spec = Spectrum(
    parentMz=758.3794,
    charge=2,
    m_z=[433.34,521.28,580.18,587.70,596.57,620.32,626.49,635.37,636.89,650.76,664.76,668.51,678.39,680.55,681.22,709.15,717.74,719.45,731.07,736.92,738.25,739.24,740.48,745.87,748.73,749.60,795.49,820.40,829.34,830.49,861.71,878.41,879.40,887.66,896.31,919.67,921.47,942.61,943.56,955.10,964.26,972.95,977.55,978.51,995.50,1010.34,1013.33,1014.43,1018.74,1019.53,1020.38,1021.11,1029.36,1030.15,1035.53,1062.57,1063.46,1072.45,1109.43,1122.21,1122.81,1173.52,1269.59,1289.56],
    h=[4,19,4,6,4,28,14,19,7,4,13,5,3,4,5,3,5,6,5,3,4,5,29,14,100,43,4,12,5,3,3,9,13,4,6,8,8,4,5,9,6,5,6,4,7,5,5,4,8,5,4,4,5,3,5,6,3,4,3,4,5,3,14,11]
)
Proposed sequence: FVFSNTTVVNEMK
ID confidence: secure, 99%
Molecular formula: C68H106N16O21S | Theoretical neutral mass: 1514.7439 Da | Intensity explained: 28% | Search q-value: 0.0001 | Precursor neutral mass: 1514.744 Da
Assigned peaks:
521.28 → y4
620.32 → y5
626.49 → y11-H2O^2+
635.37 → y11^2+
678.39 → b6-H2O
719.45 → y6
820.40 → y7
878.41 → b8-H2O
879.40 → b8-NH3
921.47 → y8
977.55 → b9-H2O
995.50 → b9
1035.53 → y9
1269.59 → y11

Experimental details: The study's record names Bathymodiolus thermophilus and Bathymodiolus azoricus. Sample conditions: material: gill tissue. Digestion of the proteins employed trypsin. The fragment scans are low resolution (about ±0.5 m/z).